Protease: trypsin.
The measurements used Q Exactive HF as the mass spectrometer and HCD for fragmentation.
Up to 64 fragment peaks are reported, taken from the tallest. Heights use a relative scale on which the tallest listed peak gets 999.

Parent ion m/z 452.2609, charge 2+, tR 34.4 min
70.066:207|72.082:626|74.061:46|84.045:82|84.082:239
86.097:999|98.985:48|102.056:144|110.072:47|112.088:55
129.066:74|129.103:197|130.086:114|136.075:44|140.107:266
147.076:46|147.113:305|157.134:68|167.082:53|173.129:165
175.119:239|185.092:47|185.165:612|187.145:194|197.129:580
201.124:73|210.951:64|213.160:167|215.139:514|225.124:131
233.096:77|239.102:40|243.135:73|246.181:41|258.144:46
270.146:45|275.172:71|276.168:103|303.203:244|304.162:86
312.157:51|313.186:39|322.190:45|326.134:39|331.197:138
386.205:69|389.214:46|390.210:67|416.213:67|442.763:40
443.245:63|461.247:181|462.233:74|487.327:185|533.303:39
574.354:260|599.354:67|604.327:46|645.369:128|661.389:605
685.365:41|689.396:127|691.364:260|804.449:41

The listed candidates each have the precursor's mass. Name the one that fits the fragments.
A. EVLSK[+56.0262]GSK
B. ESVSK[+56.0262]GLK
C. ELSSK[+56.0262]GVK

Candidate C, ELSSK[+56.0262]GVK. Matches (b and y ions) = 1 for A, 1 for B and 8 for C.

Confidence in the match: very likely
Peak annotations: {"147.11": "y_1", "246.18": "y_2", "303.20": "y_3", "487.33": "y_4", "574.35": "y_5", "661.39": "y_6", "331.20": "y_6++", "243.14": "b_2", "129.10": "y_1-H2O", "130.09": "y_1-NH3", "322.19": "y_6-H2O++", "225.12": "b_2-H2O", "312.16": "b_3-H2O", "102.06": "a_1", "215.14": "a_2", "173.13": "internal LS-CO", "201.12": "internal LS", "416.21": "internal SSK[+56.0262]G", "72.08": "Imm-V", "84.05": "Imm-E-H2O", "84.08": "Imm-K-NH3", "86.10": "Imm-L/I"}